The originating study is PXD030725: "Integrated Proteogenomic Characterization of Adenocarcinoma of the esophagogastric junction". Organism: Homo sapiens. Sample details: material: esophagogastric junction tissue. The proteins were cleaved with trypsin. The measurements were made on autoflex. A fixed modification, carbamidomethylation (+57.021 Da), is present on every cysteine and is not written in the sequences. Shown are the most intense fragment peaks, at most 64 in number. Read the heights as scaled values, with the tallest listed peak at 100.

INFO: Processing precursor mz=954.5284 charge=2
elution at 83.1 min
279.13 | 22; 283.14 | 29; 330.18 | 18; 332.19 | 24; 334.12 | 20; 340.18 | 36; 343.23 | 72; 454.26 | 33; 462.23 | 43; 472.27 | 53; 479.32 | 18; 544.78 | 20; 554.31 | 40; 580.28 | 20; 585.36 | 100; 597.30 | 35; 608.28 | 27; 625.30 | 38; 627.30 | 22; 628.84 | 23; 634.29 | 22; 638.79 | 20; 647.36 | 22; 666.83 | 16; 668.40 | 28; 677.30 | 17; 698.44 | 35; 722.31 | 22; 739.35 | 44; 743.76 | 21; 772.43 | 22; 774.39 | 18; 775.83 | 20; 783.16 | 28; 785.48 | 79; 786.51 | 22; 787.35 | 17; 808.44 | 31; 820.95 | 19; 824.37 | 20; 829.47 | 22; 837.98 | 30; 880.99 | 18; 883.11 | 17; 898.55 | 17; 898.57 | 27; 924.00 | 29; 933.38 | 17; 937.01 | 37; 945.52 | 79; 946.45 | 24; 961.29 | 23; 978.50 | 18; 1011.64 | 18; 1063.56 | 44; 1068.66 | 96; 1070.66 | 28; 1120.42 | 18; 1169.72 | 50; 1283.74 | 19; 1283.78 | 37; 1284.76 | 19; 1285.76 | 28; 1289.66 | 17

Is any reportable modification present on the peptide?
The answer is no.

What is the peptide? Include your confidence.
FSLNYNTGLISILEPVK, 0.99

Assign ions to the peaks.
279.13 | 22 ?; 283.14 | 29 ?; 330.18 | 18 b3-H2O; 332.19 | 24 ?; 334.12 | 20 ?; 340.18 | 36 ?; 343.23 | 72 y3; 454.26 | 33 y4-H2O; 462.23 | 43 b4; 472.27 | 53 y4; 479.32 | 18 ?; 544.78 | 20 ?; 554.31 | 40 ?; 580.28 | 20 ?; 585.36 | 100 y5; 597.30 | 35 a5; 608.28 | 27 b5-NH3; 625.30 | 38 b5; 627.30 | 22 ?; 628.84 | 23 ?; 634.29 | 22 ?; 638.79 | 20 ?; 647.36 | 22 ?; 666.83 | 16 ?; 668.40 | 28 ?; 677.30 | 17 ?; 698.44 | 35 y6; 722.31 | 22 b6-NH3; 739.35 | 44 b6; 743.76 | 21 ?; 772.43 | 22 y14-NH3(2+); 774.39 | 18 ?; 775.83 | 20 ?; 783.16 | 28 ?; 785.48 | 79 y7; 786.51 | 22 ?; 787.35 | 17 ?; 808.44 | 31 ?; 820.95 | 19 ?; 824.37 | 20 ?; 829.47 | 22 ?; 837.98 | 30 ?; 880.99 | 18 y16(2+); 883.11 | 17 ?; 898.55 | 17 ?; 898.57 | 27 y8; 924.00 | 29 ?; 933.38 | 17 ?; 937.01 | 37 ?; 945.52 | 79 precursor-H2O(2+); 946.45 | 24 ?; 961.29 | 23 ?; 978.50 | 18 ?; 1011.64 | 18 y9; 1063.56 | 44 ?; 1068.66 | 96 y10; 1070.66 | 28 ?; 1120.42 | 18 ?; 1169.72 | 50 y11; 1283.74 | 19 ?; 1283.78 | 37 y12; 1284.76 | 19 ?; 1285.76 | 28 ?; 1289.66 | 17 ?

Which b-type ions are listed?
b4, b5 and b6.

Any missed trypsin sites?
It has none.

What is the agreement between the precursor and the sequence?
We calculate m/z 954.5275, so the error is +1.0 ppm.